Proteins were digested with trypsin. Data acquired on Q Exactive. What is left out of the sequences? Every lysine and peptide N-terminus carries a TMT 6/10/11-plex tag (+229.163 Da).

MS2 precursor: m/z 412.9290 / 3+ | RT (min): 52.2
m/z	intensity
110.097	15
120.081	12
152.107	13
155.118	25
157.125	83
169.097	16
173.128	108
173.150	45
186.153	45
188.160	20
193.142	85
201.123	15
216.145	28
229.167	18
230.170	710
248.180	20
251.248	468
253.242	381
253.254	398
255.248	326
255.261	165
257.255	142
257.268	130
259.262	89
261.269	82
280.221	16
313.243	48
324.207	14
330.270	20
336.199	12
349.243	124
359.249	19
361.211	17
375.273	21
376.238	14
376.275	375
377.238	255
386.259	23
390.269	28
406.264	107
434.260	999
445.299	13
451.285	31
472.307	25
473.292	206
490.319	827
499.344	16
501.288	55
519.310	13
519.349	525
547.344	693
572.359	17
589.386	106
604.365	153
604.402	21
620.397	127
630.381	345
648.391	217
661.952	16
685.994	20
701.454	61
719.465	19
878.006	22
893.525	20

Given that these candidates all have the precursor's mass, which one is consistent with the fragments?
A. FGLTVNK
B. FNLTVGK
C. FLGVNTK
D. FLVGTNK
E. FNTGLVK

A
How many b and y ions match? 7 for A, 3 for B, 4 for C, 5 for D and 2 for E.

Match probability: 98%
Annotated peaks:
- 376.275: y_1
- 490.319: y_2
- 589.386: y_3
- 377.238: b_1
- 434.260: b_2
- 547.344: b_3
- 648.391: b_4
- 359.249: y_1-NH3
- 472.307: y_2-H2O
- 473.292: y_2-NH3
- 572.359: y_3-NH3
- 630.381: b_4-H2O
- 349.243: a_1
- 406.264: a_2
- 519.349: a_3
- 620.397: a_4
- 173.128: int. TV-CO
- 201.123: int. TV
- 120.081: Imm-F
- 230.170: tag ion